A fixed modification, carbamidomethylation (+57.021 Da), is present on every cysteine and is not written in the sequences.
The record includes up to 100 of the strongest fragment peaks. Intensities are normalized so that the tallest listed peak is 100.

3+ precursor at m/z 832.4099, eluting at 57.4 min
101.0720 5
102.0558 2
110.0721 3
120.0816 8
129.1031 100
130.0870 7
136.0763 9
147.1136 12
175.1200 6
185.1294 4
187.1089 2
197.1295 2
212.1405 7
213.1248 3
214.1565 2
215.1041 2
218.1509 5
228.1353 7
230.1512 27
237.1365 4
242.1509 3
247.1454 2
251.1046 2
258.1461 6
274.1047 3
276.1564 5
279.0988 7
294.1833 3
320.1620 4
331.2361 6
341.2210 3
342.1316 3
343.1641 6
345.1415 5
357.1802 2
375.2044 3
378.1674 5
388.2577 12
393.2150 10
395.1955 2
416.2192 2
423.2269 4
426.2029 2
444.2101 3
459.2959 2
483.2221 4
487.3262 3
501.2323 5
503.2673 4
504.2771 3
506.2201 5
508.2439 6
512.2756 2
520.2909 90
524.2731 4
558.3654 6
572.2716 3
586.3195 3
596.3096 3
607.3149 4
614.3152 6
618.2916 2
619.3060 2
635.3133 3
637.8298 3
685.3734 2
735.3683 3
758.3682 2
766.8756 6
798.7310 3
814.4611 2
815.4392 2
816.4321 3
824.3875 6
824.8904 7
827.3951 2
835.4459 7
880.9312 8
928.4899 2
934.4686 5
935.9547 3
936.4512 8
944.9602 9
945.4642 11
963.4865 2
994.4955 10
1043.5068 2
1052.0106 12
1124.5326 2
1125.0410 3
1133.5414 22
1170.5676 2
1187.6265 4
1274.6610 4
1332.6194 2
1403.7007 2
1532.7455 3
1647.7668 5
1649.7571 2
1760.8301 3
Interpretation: TKYDVQIDEESPRPGQQTFEK [secure, 99%]
Modified residues: none | Monoisotopic mass: 2494.1976 Da | Bonds covered: 16 of 20 | From protein: Hexokinase-2 (HXK2, P83776) | Organism: Candida albicans | Order taken from the database: P12-R13, P14-Q17
Annotated peaks:
y1-18	129.1031
b2	230.1512
y19^2	1133.5414
y1	147.1136
y18^2	1052.0106
b8-18	945.4642
b3	393.2150
y17^2	994.4955
imm. Y	136.0763
y16^2	944.9602
y15^2	880.9312
y16-17^2	936.4512
imm. F	120.0816
b2-18	212.1405
y14^2 iso1	824.8904
y1-17	130.0870
b4	508.2439
y13^2	766.8756
y2-18	258.1461
y14^2	824.3875
internal DVQ	343.1641
y2	276.1564
imm. Q	101.0720
y14	1647.7668
y8	934.4686
internal YDV	378.1674
y3	423.2269
b5	607.3149
y11	1274.6610
y4	524.2731
y10	1187.6265
internal VQI	341.2210
b3-18	375.2044
y11^2	637.8298
y5-17	635.3133
y19-18^2 iso1	1125.0410
y16-18^2	935.9547
b2-17	213.1248
b6	735.3683
y20^3	798.7310
y13	1532.7455
y12	1403.7007
imm. E	102.0558
b7-17^2	416.2192
y13-17^2	758.3682
y18-17^2	1043.5068
b8	963.4865
internal QID	357.1802
y19-18^2	1124.5326

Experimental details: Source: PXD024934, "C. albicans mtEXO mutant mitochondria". The specimen is from Candida albicans. Sample conditions: material: isolated mitochondria; extract: FASP trypsin digest. Proteins were proteolysed with trypsin. Run on LTQ Orbitrap Elite, fragmented with HCD.